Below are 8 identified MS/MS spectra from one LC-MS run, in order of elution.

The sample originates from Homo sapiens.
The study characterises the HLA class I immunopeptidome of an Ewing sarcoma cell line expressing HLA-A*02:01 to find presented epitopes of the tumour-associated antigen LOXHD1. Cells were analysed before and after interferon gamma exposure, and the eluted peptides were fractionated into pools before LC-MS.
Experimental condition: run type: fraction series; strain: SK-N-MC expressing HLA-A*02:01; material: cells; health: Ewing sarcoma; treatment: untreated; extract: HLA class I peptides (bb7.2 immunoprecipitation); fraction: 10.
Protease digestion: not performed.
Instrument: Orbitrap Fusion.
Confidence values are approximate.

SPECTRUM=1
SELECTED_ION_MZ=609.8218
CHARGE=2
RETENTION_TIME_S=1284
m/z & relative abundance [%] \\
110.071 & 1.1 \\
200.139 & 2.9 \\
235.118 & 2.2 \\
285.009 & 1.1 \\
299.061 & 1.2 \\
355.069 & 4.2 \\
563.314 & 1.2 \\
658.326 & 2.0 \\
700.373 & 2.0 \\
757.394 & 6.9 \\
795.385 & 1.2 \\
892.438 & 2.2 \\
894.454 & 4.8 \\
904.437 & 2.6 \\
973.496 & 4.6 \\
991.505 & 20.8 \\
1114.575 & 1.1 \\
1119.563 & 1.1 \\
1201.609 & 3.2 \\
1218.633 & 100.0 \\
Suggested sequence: NLPHGHSTTRV
How sure: 0.99
Backbone bonds with an ion: 5 of 10
Ions assigned:
563.31  y5
700.37  y6
757.39  y7
894.45  y8
991.51  y9
973.50  y9-H2O
200.14  a2
1218.63  p
110.07  imm(H)

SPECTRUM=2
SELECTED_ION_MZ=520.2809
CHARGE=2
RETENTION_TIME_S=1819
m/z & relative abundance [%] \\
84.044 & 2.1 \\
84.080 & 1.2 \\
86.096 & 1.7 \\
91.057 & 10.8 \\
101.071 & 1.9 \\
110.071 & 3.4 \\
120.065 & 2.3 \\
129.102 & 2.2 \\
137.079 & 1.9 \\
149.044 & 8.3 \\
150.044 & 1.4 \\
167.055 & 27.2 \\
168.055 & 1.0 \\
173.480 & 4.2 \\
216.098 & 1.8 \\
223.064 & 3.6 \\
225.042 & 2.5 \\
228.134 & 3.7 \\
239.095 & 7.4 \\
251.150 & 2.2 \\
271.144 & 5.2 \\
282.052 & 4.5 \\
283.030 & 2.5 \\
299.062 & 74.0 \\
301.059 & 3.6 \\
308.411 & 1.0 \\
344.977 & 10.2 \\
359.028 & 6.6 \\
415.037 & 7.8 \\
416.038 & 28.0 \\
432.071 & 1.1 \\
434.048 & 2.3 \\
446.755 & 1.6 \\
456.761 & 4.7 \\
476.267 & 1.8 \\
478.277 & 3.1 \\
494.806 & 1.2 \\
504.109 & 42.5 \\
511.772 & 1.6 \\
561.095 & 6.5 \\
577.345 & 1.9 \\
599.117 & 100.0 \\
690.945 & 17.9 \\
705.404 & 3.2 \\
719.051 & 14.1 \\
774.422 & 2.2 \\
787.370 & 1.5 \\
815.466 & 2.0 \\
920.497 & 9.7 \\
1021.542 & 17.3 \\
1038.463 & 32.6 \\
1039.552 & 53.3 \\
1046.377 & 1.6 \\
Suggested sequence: VQLHVQSQT
How sure: 0.90
Backbone bonds with an ion: 5 of 8 | From protein: Zyxin (ZYX, Q15942)
Ions assigned:
120.07  y1
228.13  b2
478.28  b4
577.35  b5
705.40  b6
920.50  b8
774.42  b7-H2O
511.77  p-NH3++
1039.55  p
84.04  imm(Q-NH3)
86.10  imm(L/I)
101.07  imm(Q)
110.07  imm(H)

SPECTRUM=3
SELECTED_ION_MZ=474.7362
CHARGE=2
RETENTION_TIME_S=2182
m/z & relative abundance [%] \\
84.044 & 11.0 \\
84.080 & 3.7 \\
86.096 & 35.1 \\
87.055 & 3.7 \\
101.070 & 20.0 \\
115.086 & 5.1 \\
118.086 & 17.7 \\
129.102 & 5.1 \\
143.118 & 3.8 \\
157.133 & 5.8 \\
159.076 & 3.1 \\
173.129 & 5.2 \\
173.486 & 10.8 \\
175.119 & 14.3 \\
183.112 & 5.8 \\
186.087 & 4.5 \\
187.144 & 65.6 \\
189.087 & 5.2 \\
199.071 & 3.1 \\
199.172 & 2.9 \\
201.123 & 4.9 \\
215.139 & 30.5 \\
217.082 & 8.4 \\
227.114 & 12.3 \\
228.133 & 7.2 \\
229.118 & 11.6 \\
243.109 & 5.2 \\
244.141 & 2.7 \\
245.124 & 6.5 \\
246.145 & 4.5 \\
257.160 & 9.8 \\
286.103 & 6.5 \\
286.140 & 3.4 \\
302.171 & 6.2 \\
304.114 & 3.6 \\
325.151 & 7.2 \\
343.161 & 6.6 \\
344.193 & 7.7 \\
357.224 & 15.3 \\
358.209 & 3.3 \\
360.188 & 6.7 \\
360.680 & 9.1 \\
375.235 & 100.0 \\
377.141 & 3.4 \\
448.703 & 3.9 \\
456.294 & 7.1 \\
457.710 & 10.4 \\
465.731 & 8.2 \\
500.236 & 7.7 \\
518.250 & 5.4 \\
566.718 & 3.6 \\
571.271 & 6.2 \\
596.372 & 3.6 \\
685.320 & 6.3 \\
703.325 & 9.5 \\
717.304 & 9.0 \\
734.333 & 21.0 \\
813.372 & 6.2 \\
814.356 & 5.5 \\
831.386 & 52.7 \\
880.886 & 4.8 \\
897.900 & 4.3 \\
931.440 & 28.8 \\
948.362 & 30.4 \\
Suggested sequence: TLSESANQV
How sure: 0.99
Backbone bonds with an ion: 6 of 8 | From protein: Ribosomal protein S6 kinase beta-1 (RPS6KB1, P23443)
Ions assigned:
118.09  y1
246.15  y2
360.19  y3
734.33  y7
215.14  b2
302.17  b3
518.25  b5
703.33  b7
831.39  b8
228.13  y2-H2O
229.12  y2-NH3
343.16  y3-NH3
717.30  y7-NH3
500.24  b5-H2O
571.27  b6-H2O
685.32  b7-H2O
813.37  b8-H2O
814.36  b8-NH3
187.14  a2
465.73  p-H2O++
159.08  SA internal
173.13  LS-CO internal
183.11  LS-H2O internal
186.09  AN internal
189.09  SE-CO internal
199.07  SE-H2O internal
201.12  LS internal
217.08  SE internal
243.11  NQ internal
286.10  SES-H2O internal
304.11  SES internal
84.04  imm(E-H2O)
86.10  imm(L/I)
87.06  imm(N)
101.07  imm(Q)

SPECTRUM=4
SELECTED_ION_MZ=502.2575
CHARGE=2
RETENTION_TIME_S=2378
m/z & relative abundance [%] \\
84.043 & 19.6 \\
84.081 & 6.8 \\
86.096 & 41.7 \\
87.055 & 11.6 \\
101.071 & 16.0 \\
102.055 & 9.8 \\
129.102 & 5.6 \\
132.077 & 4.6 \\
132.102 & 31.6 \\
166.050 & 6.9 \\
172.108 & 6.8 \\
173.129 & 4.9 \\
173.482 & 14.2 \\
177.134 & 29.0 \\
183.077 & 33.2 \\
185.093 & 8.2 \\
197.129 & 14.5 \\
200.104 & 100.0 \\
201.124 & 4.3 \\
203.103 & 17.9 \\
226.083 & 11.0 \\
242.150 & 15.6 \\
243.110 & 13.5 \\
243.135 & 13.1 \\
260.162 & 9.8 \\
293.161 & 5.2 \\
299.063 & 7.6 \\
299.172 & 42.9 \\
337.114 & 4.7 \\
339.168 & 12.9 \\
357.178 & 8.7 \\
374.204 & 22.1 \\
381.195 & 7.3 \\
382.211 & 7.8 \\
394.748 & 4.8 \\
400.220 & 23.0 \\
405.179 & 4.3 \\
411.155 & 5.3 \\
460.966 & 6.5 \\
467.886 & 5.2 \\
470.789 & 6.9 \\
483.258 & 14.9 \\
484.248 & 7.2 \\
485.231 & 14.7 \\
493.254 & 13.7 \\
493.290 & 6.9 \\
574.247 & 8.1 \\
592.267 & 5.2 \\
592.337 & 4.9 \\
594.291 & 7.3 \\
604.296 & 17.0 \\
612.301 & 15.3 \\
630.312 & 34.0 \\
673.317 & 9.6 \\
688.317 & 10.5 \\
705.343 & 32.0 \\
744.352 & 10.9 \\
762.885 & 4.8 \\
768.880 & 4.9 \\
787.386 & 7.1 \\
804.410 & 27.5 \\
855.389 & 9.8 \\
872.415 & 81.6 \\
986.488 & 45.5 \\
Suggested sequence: AQVTTENQL
How sure: 0.99
Backbone bonds with an ion: 6 of 8 | From protein: Unconventional myosin-Ic (MYO1C, O00159)
Ions assigned:
132.10  y1
260.16  y2
374.20  y3
604.30  y5
705.34  y6
804.41  y7
200.10  b2
299.17  b3
400.22  b4
630.31  b6
744.35  b7
872.42  b8
242.15  y2-H2O
243.14  y2-NH3
357.18  y3-NH3
688.32  y6-NH3
787.39  y7-NH3
183.08  b2-NH3
382.21  b4-H2O
483.26  b5-H2O
612.30  b6-H2O
855.39  b8-NH3
172.11  a2
493.25  p-H2O++
173.13  VT-CO internal
185.09  TT-H2O internal
201.12  VT internal
203.10  TT internal
243.11  NQ internal
84.04  imm(E-H2O)
86.10  imm(L/I)
87.06  imm(N)
101.07  imm(Q)
102.06  imm(E)

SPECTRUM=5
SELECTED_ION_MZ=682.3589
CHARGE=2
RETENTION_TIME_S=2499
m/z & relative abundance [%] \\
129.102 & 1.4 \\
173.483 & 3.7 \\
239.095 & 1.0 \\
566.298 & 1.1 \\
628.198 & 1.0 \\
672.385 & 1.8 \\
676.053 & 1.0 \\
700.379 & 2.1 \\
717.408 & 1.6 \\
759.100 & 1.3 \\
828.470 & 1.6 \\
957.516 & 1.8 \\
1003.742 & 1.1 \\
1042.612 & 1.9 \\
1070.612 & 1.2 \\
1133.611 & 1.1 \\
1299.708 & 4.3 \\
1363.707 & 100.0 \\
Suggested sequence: RITPTMKELQM[+15.9949]
How sure: 0.90
Backbone bonds with an ion: 4 of 10 | From protein: Protein phosphatase 1 regulatory subunit 1A (PPP1R1A, Q13522)
Ions assigned:
700.38  b6
828.47  b7
957.52  b8
1070.61  b9
672.39  a6
1042.61  a9
1363.71  p

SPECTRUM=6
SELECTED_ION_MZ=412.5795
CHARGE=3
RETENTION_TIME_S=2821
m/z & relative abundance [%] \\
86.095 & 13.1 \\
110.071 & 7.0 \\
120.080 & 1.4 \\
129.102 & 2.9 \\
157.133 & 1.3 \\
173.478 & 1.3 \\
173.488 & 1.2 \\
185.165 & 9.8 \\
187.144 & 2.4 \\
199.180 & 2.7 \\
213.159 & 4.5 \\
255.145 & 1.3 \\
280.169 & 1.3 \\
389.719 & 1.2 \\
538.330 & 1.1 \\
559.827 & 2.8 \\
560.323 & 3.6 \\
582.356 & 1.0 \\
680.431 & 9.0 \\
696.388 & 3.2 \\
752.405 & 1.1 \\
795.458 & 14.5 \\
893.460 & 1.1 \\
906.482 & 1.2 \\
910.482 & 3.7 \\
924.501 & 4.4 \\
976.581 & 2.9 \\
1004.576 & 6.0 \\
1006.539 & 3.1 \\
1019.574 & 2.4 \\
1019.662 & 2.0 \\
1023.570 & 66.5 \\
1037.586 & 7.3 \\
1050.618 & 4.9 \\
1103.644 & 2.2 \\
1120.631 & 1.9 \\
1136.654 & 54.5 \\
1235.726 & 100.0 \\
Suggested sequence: VLIDDRRIHV
How sure: 0.99
Backbone bonds with an ion: 7 of 9 | From protein: Peptidyl-prolyl cis-trans isomerase-like 4 (PPIL4, Q8WUA2)
Ions assigned:
255.15  y2
680.43  y5
795.46  y6
910.48  y7
1023.57  y8
1136.65  y9
213.16  b2
559.83  b9++
389.72  y6-NH3++
893.46  y7-NH3
1006.54  y8-NH3
185.17  a2
1235.73  p
86.10  imm(L/I)
110.07  imm(H)
560.32  b9++ M+1

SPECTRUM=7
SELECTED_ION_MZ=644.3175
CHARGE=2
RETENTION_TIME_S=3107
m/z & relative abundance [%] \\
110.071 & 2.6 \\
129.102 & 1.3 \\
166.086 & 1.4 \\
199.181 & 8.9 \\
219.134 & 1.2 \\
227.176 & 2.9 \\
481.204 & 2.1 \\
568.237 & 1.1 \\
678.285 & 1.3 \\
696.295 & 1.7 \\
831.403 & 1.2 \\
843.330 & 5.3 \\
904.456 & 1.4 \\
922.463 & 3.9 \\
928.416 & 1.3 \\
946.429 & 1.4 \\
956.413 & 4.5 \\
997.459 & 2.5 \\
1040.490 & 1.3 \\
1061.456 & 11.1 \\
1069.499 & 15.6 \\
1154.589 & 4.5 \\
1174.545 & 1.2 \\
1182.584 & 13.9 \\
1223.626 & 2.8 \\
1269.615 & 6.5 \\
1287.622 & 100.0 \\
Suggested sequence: LIDDLHSQM[+15.9949]LS
How sure: 0.99
Backbone bonds with an ion: 7 of 10 | From protein: Myocardin-related transcription factor A (MRTFA, Q969V6)
Ions assigned:
219.13  y2
831.40  y7
946.43  y8
1061.46  y9
1174.55  y10
227.18  b2
922.46  b8
1069.50  b9
1182.58  b10
928.42  y8-H2O
997.46  y9-CH4SO
904.46  b8-H2O
199.18  a2
1154.59  a10
1287.62  p
481.20  DDLH internal
110.07  imm(H)

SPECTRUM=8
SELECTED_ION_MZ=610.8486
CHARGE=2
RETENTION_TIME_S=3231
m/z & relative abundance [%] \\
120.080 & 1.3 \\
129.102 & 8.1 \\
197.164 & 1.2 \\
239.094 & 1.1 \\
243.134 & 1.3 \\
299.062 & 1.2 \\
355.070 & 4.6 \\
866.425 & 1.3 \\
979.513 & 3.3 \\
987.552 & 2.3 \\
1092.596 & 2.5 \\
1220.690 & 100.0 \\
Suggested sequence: KLIEIENFKS
How sure: 0.90
Backbone bonds with an ion: 4 of 9 | From protein: Structural maintenance of chromosomes protein 1A (SMC1A, Q14683)
Ions assigned:
866.43  y7
979.51  y8
1092.60  y9
987.55  b8
1220.69  p
120.08  imm(F)